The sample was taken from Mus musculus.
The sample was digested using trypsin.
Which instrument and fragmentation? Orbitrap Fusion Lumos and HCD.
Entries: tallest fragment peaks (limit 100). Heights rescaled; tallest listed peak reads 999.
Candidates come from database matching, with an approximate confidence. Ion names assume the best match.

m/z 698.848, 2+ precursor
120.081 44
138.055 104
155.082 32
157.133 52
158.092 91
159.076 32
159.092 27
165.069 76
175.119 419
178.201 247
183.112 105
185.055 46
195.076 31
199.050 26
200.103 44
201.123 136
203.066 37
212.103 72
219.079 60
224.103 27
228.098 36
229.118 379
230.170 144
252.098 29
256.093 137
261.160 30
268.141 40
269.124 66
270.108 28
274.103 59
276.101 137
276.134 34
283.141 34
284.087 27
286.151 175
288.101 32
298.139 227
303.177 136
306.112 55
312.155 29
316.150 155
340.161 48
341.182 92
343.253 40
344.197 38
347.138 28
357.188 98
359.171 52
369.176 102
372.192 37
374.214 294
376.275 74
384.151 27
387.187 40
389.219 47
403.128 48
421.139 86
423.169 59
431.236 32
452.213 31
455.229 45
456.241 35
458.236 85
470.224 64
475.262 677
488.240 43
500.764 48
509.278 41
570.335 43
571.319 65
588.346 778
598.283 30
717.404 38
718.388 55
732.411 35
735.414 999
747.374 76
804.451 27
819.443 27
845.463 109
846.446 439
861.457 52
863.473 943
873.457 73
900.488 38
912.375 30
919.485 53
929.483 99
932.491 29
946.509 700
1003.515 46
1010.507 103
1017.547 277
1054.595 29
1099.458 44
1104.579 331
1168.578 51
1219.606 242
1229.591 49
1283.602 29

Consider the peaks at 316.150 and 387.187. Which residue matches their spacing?
Delta = 71.037; match: alanine (A) (residue mass 71.037).

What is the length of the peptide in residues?
Residues: 12.

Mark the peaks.
735.414 = y6, 863.473 = y7, 588.346 = y5, 946.509 = y8-CH4SO, 475.262 = y4, 846.446 = y7-NH3, 175.119 = y1, 229.118 = b2, 1104.579 = y10-CH4SO, 374.214 = y3, 1017.547 = y9-CH4SO, 1219.606 = y11-CH4SO, 298.139 = b3-H2O, 286.151 = y2-NH3, 316.150 = b3, 256.093 = int DSA-H2O, 276.101 = int M[Oxidation]Q, 303.177 = y2, 201.123 = a2, 845.463 = y7-H2O, 1010.507 = y8, 369.176 = b4-H2O, 357.188 = y3-NH3, 158.092 = y1-NH3, 421.139 = int DSAM[Oxidation], 458.236 = y4-NH3, 571.319 = y5-NH3, 470.224 = b5-CH4SO, 219.079 = int AM[Oxidation], 423.169 = int M[Oxidation]QF, 274.103 = int DSA, 718.388 = y6-NH3, 306.112 = int SAM[Oxidation], 1168.578 = y10, 389.219 = int QFL, 185.055 = int DS-H2O, 120.081 = immonium F, 200.103 = int AQ, 570.335 = y5-H2O, 387.187 = b4, 717.404 = y6-H2O, 203.066 = int DS, 276.134 = int QF, 288.101 = int SAM[Oxidation]-H2O, 159.076 = int SA, 261.160 = int FL, 598.283 = b6-CH4SO, 1283.602 = y11, 347.138 = int AM[Oxidation]Q

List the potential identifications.
LDSAM[Oxidation]QFLTAQR
Conf.: 99%